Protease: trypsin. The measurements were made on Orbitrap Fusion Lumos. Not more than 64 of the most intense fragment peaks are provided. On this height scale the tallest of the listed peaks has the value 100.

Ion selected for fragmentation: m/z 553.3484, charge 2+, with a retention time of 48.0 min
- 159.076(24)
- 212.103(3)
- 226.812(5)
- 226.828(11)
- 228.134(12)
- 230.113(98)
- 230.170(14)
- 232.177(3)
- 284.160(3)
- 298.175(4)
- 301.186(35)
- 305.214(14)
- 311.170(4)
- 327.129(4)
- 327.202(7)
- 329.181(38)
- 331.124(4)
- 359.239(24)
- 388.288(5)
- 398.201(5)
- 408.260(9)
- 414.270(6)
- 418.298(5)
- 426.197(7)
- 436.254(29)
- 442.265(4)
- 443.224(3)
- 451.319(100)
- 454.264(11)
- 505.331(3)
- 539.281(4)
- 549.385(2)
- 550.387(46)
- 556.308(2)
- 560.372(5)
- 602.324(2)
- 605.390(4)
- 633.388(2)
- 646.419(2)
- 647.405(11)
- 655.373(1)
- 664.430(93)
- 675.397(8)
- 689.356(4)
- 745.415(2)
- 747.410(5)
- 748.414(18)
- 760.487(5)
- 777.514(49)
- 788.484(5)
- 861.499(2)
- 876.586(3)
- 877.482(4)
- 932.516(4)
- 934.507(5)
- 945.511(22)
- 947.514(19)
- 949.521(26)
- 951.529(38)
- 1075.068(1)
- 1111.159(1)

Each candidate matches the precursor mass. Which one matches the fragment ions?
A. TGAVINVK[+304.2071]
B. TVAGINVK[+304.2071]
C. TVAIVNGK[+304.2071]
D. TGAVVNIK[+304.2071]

Selected: A, TGAVINVK[+304.2071]. Counting the matched b and y ions gives 11 for A, 8 for B, 2 for C and 7 for D.

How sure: 0.99
Explained peaks: 451.319 y1, 230.113 b3, 664.430 y3, 777.514 y4, 550.387 y2, 329.181 b4, 301.186 a4, 159.076 b2, 305.214 cleaved tag, 228.134 int(IN), 647.405 y3-NH3, 327.202 int(VIN), 414.270 a5, 760.487 y4-NH3, 442.265 b5, 539.281 b6-NH3, 311.170 b4-H2O, 212.103 b3-H2O, 876.586 y5, 646.419 y3-H2O, 556.308 b6, 655.373 b7